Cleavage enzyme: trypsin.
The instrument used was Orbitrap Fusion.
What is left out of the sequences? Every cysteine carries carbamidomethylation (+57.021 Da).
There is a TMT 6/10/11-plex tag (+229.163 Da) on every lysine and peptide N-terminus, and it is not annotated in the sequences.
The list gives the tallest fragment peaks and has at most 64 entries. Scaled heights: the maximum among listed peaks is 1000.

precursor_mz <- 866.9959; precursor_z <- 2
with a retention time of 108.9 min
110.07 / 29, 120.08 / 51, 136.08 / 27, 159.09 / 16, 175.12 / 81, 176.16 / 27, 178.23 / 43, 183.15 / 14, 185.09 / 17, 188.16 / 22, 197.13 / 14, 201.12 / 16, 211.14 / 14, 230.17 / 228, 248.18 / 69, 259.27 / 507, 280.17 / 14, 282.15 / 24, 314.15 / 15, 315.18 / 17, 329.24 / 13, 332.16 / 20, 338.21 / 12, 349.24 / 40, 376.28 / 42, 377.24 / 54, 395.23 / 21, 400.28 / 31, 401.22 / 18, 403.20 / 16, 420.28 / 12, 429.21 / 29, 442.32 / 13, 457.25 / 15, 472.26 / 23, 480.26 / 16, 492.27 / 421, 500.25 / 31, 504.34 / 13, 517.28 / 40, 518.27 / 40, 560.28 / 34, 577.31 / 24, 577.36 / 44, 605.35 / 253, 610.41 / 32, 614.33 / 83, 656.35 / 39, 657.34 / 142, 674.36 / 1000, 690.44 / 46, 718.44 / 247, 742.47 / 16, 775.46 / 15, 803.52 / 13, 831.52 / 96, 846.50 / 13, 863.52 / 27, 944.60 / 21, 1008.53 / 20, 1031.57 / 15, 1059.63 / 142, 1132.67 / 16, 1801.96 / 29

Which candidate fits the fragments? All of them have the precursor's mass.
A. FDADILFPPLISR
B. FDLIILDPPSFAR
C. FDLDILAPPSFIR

(B)

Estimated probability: 99%
Matched peaks:
mz,ion
674.36,y6
492.27,b2
605.35,b3
718.44,b4
230.17,whole tag
657.34,y6-NH3
1059.63,b7
831.52,b5
175.12,y1
377.24,b1
120.08,imm. F
690.44,a4
577.36,a3
349.24,a1
656.35,y6-H2O
560.28,y5-NH3
500.25,internal-PPSFA
429.21,internal-PPSF
282.15,internal-PPS
577.31,y5
944.60,b6
332.16,internal-PSF
185.09,internal-PS
480.26,y4
403.20,internal-PSFA
314.15,internal-PSF-H2O